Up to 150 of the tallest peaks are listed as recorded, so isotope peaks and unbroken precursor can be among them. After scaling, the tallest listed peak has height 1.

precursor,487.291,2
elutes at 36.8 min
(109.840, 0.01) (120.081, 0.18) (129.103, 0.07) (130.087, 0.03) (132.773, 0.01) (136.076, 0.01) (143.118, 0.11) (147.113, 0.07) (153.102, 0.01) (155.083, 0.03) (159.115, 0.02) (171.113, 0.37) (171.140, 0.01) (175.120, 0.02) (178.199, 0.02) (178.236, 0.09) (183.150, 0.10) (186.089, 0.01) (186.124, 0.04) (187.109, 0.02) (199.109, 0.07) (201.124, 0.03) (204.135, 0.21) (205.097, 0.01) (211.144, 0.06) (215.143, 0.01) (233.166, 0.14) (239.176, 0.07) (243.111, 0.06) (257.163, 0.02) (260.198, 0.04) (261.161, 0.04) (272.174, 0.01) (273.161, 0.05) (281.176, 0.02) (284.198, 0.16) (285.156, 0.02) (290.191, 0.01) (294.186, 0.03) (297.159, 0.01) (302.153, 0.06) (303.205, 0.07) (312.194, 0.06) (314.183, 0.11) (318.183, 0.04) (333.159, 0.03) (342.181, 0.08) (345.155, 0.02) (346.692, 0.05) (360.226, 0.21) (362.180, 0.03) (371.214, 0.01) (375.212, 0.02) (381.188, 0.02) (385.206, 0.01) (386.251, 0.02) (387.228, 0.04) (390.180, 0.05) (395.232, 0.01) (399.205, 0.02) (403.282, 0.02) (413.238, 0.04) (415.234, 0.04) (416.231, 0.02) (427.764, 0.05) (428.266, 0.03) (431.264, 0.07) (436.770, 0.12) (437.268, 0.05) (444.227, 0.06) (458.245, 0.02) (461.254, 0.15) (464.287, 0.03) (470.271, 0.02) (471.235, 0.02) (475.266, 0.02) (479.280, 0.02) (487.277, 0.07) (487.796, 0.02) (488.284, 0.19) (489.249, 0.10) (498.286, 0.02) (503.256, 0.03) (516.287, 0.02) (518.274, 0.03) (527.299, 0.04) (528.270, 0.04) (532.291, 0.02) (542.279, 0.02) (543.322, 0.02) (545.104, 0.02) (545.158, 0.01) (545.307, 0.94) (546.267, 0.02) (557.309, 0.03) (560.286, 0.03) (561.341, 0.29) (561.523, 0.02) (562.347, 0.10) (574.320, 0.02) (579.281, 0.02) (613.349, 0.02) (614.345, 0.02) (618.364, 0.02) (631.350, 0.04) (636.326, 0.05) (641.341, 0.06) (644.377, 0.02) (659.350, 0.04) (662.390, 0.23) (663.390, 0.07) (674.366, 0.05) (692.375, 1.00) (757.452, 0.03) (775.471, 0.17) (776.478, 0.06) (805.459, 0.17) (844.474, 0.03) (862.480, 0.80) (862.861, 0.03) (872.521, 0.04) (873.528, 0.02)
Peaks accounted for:
mz,ion
147.113,y1 +K
260.198,y2 +L
464.287,y4 +GF
561.341,y5 +P
281.176,y5(2+)
662.390,y6 +T
775.471,y7 +L
872.521,y8 +P
436.770,y8(2+)
199.109,b2 +TP
312.194,b3 +L
413.238,b4 +T
129.103,y1-H2O
130.087,y1-NH3
644.377,y6-H2O
757.452,y7-H2O
427.764,y8-H2O(2+)
294.186,b3-H2O
395.232,b4-H2O
171.113,a2
284.198,a3
302.153,int(PGF)
318.183,int(GFL)
415.234,int(PGFL)
120.081,imm F
428.266,y8-H2O(2+) isotope
437.268,y8(2+) isotope
562.347,y5 isotope
663.390,y6 isotope
776.478,y7 isotope
873.528,y8 isotope
ID: TPLTPGFLK (almost certain)
PTMs: none
Monoisotopic mass: 972.5644 Da
Share of listed intensity explained: 28%
Bond coverage: 7 of 8
Precursor neutral mass: 972.567 Da

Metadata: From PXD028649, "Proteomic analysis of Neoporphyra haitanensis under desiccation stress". The specimen is from Pyropia haitanensis. Freeze-dried thalli lysed in SDT buffer, acetone-precipitated, trypsin-digested, desalted; peptides fractionated and analysed by nano-LC (Easy-nLC 1200, PepMap C18) MS/MS on an Orbitrap Fusion Lumos; label-free quantification. Experimental condition: material: thalli; treatment: desiccation to 5% relative water content. The peptides come from proteins digested with trypsin. The spectra come from Orbitrap Fusion Lumos, and fragmentation was by HCD.